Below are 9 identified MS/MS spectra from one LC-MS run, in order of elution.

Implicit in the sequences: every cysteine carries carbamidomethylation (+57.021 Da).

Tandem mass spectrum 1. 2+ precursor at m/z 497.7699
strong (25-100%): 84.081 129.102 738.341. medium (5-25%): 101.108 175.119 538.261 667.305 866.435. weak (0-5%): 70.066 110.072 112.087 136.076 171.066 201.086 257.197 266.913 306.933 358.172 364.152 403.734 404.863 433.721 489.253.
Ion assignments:
84.081 → immonium K-NH3
101.108 → a1+
112.087 → immonium R-NH3
136.076 → immonium Y
175.119 → y1+
257.197 → b2+
358.172 → y3-NH3+
364.152 → internal AEY
433.721 → y7++
489.253 → parent-NH3++
538.261 → y4+
667.305 → y5+
738.341 → y6+
866.435 → y7+
Top candidate: KKAEYAER (confident, 99%)
PTMs: none | Share of listed intensity explained: 79% | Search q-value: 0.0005 | Precursor neutral mass: 993.525 Da | Residues the ladder does not order: Y5-E7

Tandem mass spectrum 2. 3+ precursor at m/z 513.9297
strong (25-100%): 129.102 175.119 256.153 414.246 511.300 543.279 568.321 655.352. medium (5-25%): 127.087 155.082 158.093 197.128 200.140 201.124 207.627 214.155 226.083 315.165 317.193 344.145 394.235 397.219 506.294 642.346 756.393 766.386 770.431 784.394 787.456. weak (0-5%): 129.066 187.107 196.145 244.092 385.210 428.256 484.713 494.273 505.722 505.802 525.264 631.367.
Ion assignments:
127.087 → internal GP-CO
155.082 → internal GP
158.093 → y1-NH3+
175.119 → y1+
200.140 → b2+
207.627 → y4++
226.083 → internal NE-H2O
244.092 → internal NE
256.153 → y5++
315.165 → b3+
317.193 → y3+
344.145 → internal DLD
397.219 → y4-NH3+
414.246 → y4+
494.273 → y5-NH3+
511.300 → y5+
525.264 → b5-H2O+
543.279 → b5+
568.321 → y6+
642.346 → b6+
655.352 → y7+
756.393 → b7+
766.386 → y8-H2O+
784.394 → y8+
Top candidate: AKDLDVNESGPPAAR (confident, 99%)
PTMs: none | Share of listed intensity explained: 77% | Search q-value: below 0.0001 | From protein: Probable aquaporin PIP2-4 (PIP2-4, Q9FF53) | Precursor neutral mass: 1538.767 Da | Residues the ladder does not order: A1-K2, L4-D5

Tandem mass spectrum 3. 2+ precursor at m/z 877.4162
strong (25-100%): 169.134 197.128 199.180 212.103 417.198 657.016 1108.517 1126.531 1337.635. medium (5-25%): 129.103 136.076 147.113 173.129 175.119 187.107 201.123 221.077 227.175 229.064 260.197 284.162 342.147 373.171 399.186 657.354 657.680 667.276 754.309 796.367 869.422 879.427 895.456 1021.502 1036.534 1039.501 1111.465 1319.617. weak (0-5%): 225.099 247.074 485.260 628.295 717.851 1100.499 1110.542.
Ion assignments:
169.134 → internal PV-CO
187.107 → internal VS
197.128 → internal PV
199.180 → a2+
212.103 → internal PN
221.077 → y2+
225.099 → internal SH
227.175 → b2+
284.162 → internal PVS
399.186 → y4-H2O+
417.198 → y4+
485.260 → b4+
628.295 → y6+
717.851 → b14++
895.456 → b8+
1021.502 → b10-H2O+
1039.501 → b10+
1108.517 → b11-H2O+
1126.531 → b11+
1319.617 → b13-H2O+
1337.635 → b13+
Top candidate: LIEEVSHSSGSPNPVSD (confident, 99%)
PTMs: none | Share of listed intensity explained: 69% | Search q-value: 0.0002 | Precursor neutral mass: 1752.818 Da | Residues the ladder does not order: V5-S8, S9-G10, P12-N13, S16-D17

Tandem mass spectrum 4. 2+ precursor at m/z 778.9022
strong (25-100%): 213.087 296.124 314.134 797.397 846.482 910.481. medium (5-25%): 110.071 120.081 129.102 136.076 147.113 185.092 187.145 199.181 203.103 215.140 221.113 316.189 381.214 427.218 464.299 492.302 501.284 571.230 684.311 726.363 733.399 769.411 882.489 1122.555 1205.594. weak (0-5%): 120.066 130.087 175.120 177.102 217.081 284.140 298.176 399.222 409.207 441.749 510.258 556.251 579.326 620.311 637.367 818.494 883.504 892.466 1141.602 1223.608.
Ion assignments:
110.071 → immonium H
120.066 → y1+
185.092 → internal PD-CO
187.145 → internal TL-CO
199.181 → a2+
203.103 → y2-H2O+
213.087 → internal PD
215.140 → internal TL
217.081 → internal DT
221.113 → y2+
296.124 → internal PDT-H2O
314.134 → internal PDT
316.189 → y3-H2O+
427.218 → internal LPDT
464.299 → a5+
492.302 → b5+
579.326 → b6+
726.363 → b7+
733.399 → b8-CH4SO+
797.397 → b8+
846.482 → b9-CH4SO+
882.489 → a9+
892.466 → b9-H2O+
910.481 → b9+
1122.555 → b11+
1205.594 → b12-H2O+
1223.608 → b12+
Top candidate: IIGAHSM[+15.9949]ALPDTLTT (confident, 99%)
PTMs: oxidation on M7 | Share of listed intensity explained: 78% | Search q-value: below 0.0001 | Precursor neutral mass: 1555.790 Da | Residues the ladder does not order: I1-H5, P10-D11

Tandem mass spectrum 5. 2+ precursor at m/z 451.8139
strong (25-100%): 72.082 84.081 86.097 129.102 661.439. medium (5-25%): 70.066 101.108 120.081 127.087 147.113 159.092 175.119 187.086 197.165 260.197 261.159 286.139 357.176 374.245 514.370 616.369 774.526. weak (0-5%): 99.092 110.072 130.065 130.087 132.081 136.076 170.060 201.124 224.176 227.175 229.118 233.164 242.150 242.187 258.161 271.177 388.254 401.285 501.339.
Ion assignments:
84.081 → immonium K-NH3
86.097 → immonium L/I
101.108 → a1+
120.081 → immonium F
175.119 → y1+
224.176 → b2-H2O+
242.187 → b2+
271.177 → y2-NH3+
374.245 → internal LFL
401.285 → y3+
514.370 → y4+
661.439 → y5+
774.526 → y6+
Top candidate: KLFLLLR (confident, 99%)
PTMs: none | Share of listed intensity explained: 50% | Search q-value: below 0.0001 | Precursor neutral mass: 901.613 Da | Residues the ladder does not order: none

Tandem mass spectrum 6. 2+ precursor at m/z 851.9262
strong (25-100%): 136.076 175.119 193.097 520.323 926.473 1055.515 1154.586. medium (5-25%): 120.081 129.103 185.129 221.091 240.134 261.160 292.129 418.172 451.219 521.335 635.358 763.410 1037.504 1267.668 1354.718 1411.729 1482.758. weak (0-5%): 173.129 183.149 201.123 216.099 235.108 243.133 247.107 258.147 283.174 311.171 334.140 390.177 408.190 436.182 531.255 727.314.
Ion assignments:
120.081 → immonium F
136.076 → immonium Y
173.129 → internal SI-CO
175.119 → y1+
193.097 → a2+
201.123 → internal SI
216.099 → internal AGS
221.091 → b2+
235.108 → internal YA
240.134 → internal GSI-H2O
258.147 → internal GSI
292.129 → b3+
408.190 → a5+
418.172 → b5-H2O+
436.182 → b5+
520.323 → y4+
531.255 → b6-H2O+
763.410 → y6+
926.473 → y7+
1037.504 → y8-H2O+
1055.515 → y8+
1154.586 → y9+
1267.668 → y10+
1411.729 → y12+
1482.758 → y13+
Top candidate: GYAGSIVEYQDFVVR (confident, 99%)
PTMs: none | Share of listed intensity explained: 87% | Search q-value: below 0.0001 | From protein: Vacuolar protein sorting-associated protein 26A (VPS26A, Q9FJD0) | Precursor neutral mass: 1701.838 Da | Residues the ladder does not order: G1-Y2, G4-S5, Q10-D11, F12-V14

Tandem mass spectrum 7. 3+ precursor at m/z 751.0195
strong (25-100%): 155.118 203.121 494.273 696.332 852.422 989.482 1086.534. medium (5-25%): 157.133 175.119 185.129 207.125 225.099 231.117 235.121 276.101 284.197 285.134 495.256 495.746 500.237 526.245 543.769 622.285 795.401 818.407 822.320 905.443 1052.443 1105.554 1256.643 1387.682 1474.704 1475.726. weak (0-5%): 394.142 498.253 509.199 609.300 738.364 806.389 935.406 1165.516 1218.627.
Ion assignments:
175.119 → y1+
203.121 → a2+
207.125 → internal PH-CO
225.099 → internal HS
231.117 → b2+
235.121 → internal PH
276.101 → internal SMG
285.134 → internal FH
394.142 → internal MFD
494.273 → y4+
543.769 → y10++
609.300 → y5+
696.332 → y6+
795.401 → y7+
806.389 → y15++
852.422 → y8+
989.482 → y9+
1052.443 → b9+
1086.534 → y10+
1165.516 → b10+
1256.643 → y12+
1387.682 → y13+
1474.704 → y14+
Top candidate: VMFDFHSMGLPHGVSDAFTR (confident, 99%)
PTMs: none | Share of listed intensity explained: 69% | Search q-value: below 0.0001 | Precursor neutral mass: 2250.037 Da | Residues the ladder does not order: V1-M2, F3-F5, A17-T19
Probable co-eluting peptide: ALVISLSPVLDSCK, 2+, precursor 751.42. Ions: b2+ 185.129, b3+ 284.197, y5+ 622.285, y7+ 818.407, y8+ 905.443, y10+ 1105.554

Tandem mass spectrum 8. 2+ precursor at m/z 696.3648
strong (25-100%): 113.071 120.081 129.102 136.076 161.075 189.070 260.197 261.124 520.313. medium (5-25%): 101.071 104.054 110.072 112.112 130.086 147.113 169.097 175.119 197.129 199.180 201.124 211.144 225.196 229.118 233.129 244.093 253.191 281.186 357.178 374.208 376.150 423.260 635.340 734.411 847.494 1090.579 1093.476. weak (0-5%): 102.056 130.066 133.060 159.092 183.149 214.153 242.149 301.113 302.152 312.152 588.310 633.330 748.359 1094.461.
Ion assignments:
101.071 → immonium Q
104.054 → immonium M
129.102 → y1-H2O+
130.086 → y1-NH3+
136.076 → immonium Y
147.113 → y1+
161.075 → a2+
189.070 → b2+
201.124 → internal LD-CO
214.153 → internal QI-CO
229.118 → internal LD
233.129 → internal PY-CO
242.149 → internal QI
244.093 → internal DQ
260.197 → y2+
261.124 → internal PY
302.152 → b3+
357.178 → internal LDQ
374.208 → internal PYL
376.150 → internal DPY
423.260 → y3+
520.313 → y4+
635.340 → y5+
734.411 → y6+
847.494 → y7+
1090.579 → y9+
Top candidate: GMLDQIVDPYLK (confident, 99%)
PTMs: none | Share of listed intensity explained: 70% | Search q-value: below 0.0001 | Precursor neutral mass: 1390.715 Da | Residues the ladder does not order: G1-M2, D4-Q5

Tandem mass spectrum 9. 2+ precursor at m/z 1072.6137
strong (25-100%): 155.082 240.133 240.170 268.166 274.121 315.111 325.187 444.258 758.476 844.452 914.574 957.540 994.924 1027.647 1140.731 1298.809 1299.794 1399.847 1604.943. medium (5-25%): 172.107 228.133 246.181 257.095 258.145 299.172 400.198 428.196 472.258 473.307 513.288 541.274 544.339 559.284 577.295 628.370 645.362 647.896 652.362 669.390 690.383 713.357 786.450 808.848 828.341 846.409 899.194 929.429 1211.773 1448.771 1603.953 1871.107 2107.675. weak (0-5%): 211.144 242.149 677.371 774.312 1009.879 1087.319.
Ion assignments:
228.133 → internal GIG
240.133 → internal GVT-H2O
246.181 → y2+
258.145 → internal GVT
268.166 → internal PGI
274.121 → b2+
299.172 → internal LAN
315.111 → internal CPG
325.187 → internal PGIG
400.198 → a4+
428.196 → b4+
472.258 → internal PGIGF
473.307 → y4+
513.288 → a5+
541.274 → b5+
544.339 → y5+
758.476 → y7+
846.409 → b8+
914.574 → y9+
1027.647 → y10+
1140.731 → y11+
1211.773 → y12+
1298.809 → y13+
1399.847 → y14+
1603.953 → y16+
1871.107 → y19+
Top candidate: ICPGIGFTSALIGVTLANIVK (confident, 99%)
PTMs: only the fixed ones | Share of listed intensity explained: 53% | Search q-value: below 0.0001 | Precursor neutral mass: 2143.213 Da | Residues the ladder does not order: I1-C2, P3-G4, G6-F7, G13-V14, T15-L16, N18-I19, V20-K21

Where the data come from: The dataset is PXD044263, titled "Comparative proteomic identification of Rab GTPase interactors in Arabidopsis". The biological material was derived from Arabidopsis thaliana. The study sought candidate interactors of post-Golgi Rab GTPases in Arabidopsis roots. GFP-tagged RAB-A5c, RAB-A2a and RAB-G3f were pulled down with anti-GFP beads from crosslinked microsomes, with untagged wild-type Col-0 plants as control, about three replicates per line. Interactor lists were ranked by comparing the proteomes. Sample conditions: strain: Col-0; material: roots; treatment: naphthyl acetic acid; dose: 5 µM; time: 3 days after treatment (17 days growth); medium: 0.3x Murashige and Skoog, 1% sucrose, liquid; extract: anti-GFP co-immunoprecipitation of crosslinked microsomes. Digestion enzyme: trypsin. Instrument used: Q Exactive.